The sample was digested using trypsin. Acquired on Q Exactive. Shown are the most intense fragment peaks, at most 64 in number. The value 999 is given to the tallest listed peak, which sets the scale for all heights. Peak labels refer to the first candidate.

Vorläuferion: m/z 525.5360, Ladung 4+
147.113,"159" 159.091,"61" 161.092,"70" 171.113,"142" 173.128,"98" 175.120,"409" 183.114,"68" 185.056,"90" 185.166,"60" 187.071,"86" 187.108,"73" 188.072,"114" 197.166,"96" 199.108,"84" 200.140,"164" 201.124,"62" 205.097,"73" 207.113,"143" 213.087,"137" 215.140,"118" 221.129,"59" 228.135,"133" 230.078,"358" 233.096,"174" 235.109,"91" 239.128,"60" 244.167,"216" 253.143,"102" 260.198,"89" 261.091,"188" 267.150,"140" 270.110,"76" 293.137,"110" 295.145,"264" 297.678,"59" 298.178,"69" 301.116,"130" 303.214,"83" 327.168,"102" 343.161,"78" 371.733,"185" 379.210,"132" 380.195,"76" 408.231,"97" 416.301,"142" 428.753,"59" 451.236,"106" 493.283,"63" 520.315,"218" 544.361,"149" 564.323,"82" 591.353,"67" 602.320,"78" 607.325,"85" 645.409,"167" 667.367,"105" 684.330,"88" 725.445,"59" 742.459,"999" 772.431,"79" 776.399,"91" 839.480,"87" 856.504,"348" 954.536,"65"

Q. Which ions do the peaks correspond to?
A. 742.459 (y6), 175.120 (y1), 856.504 (y7), 371.733 (y6^2), 645.409 (y5), 200.140 (y3-NH3^2), 544.361 (y4), 416.301 (y3), 301.116 (internal-ADN), 451.236 (b7^2), 667.367 (b5), 327.168 (internal-PTQ), 408.231 (internal-FFL), 839.480 (y7-NH3), 303.214 (y2), 343.161 (internal-DNL), 428.753 (y7^2)

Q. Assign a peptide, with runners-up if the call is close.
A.
- MKFFLYADNLNPTQLKR (firm, 99%)

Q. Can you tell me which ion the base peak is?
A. The peak at m/z 742.459 is assigned to y6, which represents the last 6 residues (PTQLKR), charge 1+.

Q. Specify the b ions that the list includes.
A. b5 and b7.

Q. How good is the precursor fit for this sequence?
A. The error is +5.5 ppm relative to the theoretical m/z of 525.5331.